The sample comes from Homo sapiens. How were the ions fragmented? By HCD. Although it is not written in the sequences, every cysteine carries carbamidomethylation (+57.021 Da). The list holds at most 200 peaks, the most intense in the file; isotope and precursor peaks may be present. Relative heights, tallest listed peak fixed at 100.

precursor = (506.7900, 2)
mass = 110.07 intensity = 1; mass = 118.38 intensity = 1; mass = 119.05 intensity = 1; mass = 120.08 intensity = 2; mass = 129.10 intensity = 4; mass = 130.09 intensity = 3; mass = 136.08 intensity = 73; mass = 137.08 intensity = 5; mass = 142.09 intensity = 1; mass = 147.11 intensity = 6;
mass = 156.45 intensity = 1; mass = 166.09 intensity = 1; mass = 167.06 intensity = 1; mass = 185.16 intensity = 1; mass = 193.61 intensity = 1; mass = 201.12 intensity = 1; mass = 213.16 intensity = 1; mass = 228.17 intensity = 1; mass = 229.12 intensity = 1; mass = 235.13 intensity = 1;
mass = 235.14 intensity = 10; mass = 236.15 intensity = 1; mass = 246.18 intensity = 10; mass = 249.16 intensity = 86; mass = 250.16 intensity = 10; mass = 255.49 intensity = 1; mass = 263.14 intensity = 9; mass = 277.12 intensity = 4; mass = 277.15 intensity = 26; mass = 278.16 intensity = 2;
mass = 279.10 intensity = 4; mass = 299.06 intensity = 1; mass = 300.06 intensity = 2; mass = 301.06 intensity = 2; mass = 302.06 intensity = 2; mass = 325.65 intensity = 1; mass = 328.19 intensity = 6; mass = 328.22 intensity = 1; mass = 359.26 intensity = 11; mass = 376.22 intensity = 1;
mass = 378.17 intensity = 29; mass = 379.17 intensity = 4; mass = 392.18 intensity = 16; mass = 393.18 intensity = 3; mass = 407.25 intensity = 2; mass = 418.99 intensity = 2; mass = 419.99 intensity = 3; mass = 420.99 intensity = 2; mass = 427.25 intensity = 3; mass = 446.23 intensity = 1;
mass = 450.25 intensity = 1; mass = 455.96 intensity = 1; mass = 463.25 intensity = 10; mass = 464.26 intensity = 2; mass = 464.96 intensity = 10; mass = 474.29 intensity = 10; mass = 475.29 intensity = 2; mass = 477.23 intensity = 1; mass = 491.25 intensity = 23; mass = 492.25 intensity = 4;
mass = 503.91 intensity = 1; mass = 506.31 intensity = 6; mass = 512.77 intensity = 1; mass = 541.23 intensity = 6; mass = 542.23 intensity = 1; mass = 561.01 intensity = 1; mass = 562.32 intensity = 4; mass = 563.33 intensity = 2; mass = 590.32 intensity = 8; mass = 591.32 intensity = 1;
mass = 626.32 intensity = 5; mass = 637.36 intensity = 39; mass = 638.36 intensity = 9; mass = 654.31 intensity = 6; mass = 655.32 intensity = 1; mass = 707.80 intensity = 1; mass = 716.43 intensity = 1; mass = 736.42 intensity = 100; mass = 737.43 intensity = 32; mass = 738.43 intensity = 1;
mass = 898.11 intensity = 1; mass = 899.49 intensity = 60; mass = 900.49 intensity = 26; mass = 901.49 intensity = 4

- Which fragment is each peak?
  * 147.11 = y1+ +K
* 246.18 = y2+ +V
* 359.26 = y3+ +L
* 474.29 = y4+ +D
* 637.36 = y5+ +Y
* 736.42 = y6+ +V
* 899.49 = y7+ +Y
* 450.25 = y7++
* 277.15 = b2+ +IY
* 376.22 = b3+ +V
* 654.31 = b5+ +YD
* 129.10 = y1-H2O+
* 130.09 = y1-NH3+
* 228.17 = y2-H2O+
* 249.16 = a2+
* 626.32 = a5+
* 185.16 = internal LV-CO
* 201.12 = internal DL-CO
* 213.16 = internal LV
* 229.12 = internal DL
* 235.14 = internal YV-CO
* 263.14 = internal YV
* 279.10 = internal YD
* 328.19 = internal DLV
* 378.17 = internal VYD
* 392.18 = internal YDL
* 491.25 = internal VYDL
* 541.23 = internal YVYD
* 136.08 = Y immonium
* 137.08 = Y immonium isotope
* 236.15 = internal YV-CO isotope
* 250.16 = a2+ isotope
* 278.16 = b2+ isotope
* 379.17 = internal VYD isotope
* 393.18 = internal YDL isotope
* 475.29 = y4+ isotope
* 492.25 = internal VYDL isotope
* 542.23 = internal YVYD isotope
* 638.36 = y5+ isotope
* 737.43 = y6+ isotope
* 738.43 = y6+ 2nd isotope
* 900.49 = y7+ isotope
* 901.49 = y7+ 2nd isotope

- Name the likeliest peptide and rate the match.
  IYVYDLVK
How sure: very high, 99%
Lower-ranked matches: -

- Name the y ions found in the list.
  y1, y2, y3, y4, y5, y6 and y7.

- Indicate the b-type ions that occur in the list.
  b2, b3 and b5.